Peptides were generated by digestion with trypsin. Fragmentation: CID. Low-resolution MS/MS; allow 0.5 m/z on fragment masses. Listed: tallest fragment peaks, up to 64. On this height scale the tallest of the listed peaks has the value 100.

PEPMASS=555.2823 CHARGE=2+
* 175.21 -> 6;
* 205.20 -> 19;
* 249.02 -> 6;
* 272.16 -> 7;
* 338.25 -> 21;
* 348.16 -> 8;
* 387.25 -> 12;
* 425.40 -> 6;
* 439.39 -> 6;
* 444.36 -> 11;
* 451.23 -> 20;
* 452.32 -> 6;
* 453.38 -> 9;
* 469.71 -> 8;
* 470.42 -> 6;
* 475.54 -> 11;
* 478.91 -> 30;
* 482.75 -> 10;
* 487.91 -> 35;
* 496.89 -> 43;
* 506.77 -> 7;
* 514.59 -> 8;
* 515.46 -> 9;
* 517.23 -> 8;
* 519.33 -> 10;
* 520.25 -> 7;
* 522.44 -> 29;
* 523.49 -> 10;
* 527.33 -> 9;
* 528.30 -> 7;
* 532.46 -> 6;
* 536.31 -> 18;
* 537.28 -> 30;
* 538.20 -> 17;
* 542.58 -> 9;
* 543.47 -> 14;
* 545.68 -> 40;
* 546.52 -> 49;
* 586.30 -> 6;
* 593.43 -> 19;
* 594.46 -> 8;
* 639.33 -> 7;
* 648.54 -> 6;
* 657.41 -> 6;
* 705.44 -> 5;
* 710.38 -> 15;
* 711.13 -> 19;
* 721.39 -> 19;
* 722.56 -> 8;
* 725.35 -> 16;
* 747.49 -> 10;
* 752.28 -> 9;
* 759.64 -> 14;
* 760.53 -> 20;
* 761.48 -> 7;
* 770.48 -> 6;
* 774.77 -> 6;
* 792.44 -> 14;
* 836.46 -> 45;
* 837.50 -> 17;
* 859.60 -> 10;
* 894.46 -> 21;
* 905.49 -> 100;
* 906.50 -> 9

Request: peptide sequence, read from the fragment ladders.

The precursor sits at m/z 555.2823 with charge 2+, so the neutral mass is 1108.550 Da.

For the y series, read from the C-terminus and start from water plus a proton (19.018):
y ion 205.20: +186.18 = possibly W, or A + D, or E + G, or S + V
y ion 747.49: +542.29 = unidentified residues
y ion 894.46: +146.97 = F
Step from the final y ion to the whole peptide (MH+): 215.10 = possibly K/Q + S, or N + T

b-ion series, N-terminus onward, starting at 1.007 (a proton):
b ion 519.33: +518.32 = unidentified residues
b ion 648.54: +129.21 = E
b ion 705.44: +56.90 = G
b ion 792.44: +87.00 = S
b ion 905.49: +113.05 = L/I
Delta (MH+ - H2O - last b): 186.06 = possibly W, or A + D, or E + G, or S + V

b 519.33 plus y 747.49 differs from the neutral mass plus two protons by 156.26 = R

So far the sequence reads (215.10 Da)FREGSL(186.18 Da), with masses in place of the unread parts. L is written for L/I.

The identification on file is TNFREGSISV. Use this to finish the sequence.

215.10 Da is TN, whose residues add up to 215.091.
186.18 Da is SV, whose residues add up to 186.100.
Calculated mass 1108.551 Da; observed 1108.550 Da.

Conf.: high, 99%
Ions assigned: 905.49 = b8+, 546.52 = parent-H2O++, 496.89 = b9++, 894.46 = y8+, 205.20 = y2+, 792.44 = b7+, 387.25 = y4-H2O+, 444.36 = y5-H2O+ or b8-H2O++, 519.33 = b4+, 747.49 = y7+, 906.50 = b8+ iso1, 453.38 = b8++, 648.54 = b5+, 705.44 = b6+